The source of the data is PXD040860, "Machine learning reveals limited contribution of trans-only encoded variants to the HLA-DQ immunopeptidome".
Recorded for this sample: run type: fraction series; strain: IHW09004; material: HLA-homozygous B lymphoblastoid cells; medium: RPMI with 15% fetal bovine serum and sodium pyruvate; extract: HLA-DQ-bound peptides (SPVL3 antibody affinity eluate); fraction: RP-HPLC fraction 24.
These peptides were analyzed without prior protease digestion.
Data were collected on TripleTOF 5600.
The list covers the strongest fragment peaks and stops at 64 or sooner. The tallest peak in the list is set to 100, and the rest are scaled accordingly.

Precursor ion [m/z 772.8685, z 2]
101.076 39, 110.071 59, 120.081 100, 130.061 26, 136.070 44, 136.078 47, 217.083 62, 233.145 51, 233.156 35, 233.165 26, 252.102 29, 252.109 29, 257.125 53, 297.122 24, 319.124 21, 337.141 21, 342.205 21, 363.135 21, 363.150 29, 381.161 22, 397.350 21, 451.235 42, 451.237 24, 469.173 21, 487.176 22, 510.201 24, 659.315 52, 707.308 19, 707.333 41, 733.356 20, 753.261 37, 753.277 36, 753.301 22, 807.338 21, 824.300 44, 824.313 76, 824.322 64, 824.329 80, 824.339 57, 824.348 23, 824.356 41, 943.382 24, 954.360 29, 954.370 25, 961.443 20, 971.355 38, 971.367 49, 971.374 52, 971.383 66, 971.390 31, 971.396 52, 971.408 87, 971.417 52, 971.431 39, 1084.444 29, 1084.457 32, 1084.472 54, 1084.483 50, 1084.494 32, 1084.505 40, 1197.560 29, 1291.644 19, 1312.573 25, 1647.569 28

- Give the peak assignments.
  immonium H = 110.07; immonium F = 120.08; y2 = 233.15; b2 = 252.11; int ILD = 342.21; b3-H2O = 363.14; b3 = 381.16; b4 = 510.20; b12^2+ = 707.31; b6 = 753.28; b7 = 824.31; a8 = 943.38; b8-NH3 = 954.36; b8 = 971.38; b9 = 1084.47; b10 = 1197.56; b11 = 1312.57

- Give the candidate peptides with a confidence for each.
  HNEEENAFILDTL
Confidence: secure

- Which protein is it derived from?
  CD302 antigen (CD302, Q8IX05), residues 67 to 79.

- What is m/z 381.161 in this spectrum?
  The ion b3 gives the peak at m/z 381.161; it corresponds to the first 3 residues (HNE), charge 1+.

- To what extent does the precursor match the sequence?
  The m/z calculates to 772.8650, so the error is +4.5 ppm.

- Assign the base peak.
  m/z 120.081 is immonium F: the immonium ion of phenylalanine.